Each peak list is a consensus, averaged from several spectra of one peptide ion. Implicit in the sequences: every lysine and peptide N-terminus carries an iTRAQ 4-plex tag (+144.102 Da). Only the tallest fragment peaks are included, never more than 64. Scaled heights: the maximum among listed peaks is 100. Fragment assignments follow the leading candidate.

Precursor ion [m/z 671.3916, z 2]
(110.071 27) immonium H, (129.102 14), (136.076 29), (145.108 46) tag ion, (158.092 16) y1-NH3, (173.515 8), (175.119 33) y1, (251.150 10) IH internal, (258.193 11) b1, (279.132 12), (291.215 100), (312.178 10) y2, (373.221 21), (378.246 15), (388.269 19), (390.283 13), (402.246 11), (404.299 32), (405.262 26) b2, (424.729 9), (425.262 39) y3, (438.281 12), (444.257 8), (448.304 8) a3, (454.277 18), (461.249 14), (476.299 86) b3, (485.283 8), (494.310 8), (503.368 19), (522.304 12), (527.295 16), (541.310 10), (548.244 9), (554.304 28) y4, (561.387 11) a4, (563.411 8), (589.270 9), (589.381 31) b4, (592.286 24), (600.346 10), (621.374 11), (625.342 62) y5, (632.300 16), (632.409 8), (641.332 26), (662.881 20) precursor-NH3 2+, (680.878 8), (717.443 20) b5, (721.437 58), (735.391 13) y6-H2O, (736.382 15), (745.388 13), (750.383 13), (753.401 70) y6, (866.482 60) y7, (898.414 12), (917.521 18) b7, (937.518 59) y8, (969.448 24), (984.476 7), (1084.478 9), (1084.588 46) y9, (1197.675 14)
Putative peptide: LFALQAEIHR
Match probability: 99%
Elemental formula: C59[13C]3H100N17[15N]O15; Theoretical neutral mass: 1340.7687 Da; Matched intensity: 51%; Bond coverage: 9 of 9

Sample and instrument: Origin (species): Plasmodium falciparum. The method of fragmentation was HCD.